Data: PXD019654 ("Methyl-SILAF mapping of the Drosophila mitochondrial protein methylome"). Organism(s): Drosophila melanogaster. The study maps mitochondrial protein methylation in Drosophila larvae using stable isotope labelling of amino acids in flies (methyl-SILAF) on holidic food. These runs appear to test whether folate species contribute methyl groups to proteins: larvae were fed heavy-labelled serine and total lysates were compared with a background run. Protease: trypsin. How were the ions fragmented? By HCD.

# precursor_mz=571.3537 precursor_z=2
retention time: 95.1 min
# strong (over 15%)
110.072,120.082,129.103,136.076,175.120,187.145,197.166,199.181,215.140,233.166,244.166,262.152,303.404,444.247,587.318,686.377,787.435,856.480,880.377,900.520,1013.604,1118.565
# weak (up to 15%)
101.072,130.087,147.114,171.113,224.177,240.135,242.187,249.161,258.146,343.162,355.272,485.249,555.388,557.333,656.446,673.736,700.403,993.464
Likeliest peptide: KLISLPLDSR (99%)
Error: +5.4 ppm
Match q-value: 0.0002
From protein: Iron-sulfur cluster transfer protein Nubpl (Nubpl, Q9V9M8)
Residues the ladder does not order: P6-D8
Peak assignments: 175.120: y1 | 262.152: y2 | 587.318: y5 | 700.403: y6 | 787.435: y7 | 900.520: y8 | 1013.604: y9 | 242.187: b2 | 355.272: b3 | 555.388: b5 | 224.177: b2-H2O